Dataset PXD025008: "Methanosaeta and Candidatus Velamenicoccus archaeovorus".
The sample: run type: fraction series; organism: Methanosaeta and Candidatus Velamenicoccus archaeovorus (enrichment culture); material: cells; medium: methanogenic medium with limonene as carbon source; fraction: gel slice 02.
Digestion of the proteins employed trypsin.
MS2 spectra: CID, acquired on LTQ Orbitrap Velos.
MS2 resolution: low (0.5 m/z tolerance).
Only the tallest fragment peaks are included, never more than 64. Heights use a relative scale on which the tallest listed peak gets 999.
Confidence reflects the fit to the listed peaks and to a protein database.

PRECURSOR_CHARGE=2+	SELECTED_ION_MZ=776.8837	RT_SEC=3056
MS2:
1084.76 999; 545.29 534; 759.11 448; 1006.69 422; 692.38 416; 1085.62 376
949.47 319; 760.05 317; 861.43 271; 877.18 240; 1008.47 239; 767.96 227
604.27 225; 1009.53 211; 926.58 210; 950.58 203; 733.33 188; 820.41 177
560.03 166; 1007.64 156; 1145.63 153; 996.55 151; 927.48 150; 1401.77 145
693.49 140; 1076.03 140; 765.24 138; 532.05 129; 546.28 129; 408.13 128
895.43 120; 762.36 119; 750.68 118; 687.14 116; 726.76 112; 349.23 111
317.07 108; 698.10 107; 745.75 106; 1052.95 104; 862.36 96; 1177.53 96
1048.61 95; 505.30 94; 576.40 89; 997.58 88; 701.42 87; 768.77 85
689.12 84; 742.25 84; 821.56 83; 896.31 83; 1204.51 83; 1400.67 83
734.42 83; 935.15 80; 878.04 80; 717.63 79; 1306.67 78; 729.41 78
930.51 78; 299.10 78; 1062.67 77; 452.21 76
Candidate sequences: {"VFEEVEQFPVSSR": "very high"}
Modified residues: none; Formula: C70H105N17O23; Calculated mass: 1551.7569 Da; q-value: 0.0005; Precursor neutral mass: 1551.753 Da; Residues whose order the peaks leave open: V1-F2, P9-V10, S11-R13
Annotation:
y3: 349.23
y5: 545.29
y6: 692.38
y7: 820.41
y8: 949.47
y9: 1048.61
y10: 1177.53
y11: 1306.67
b4: 505.30
b5: 604.27
b6: 733.33
b7: 861.43
b8: 1008.47
b10: 1204.51
a5: 576.40
p-H2O^2: 767.96
y5 iso1: 546.28
y6 iso1: 693.49
b6 iso1: 734.42
y7 iso1: 821.56
b7 iso1: 862.36
y8 iso1: 950.58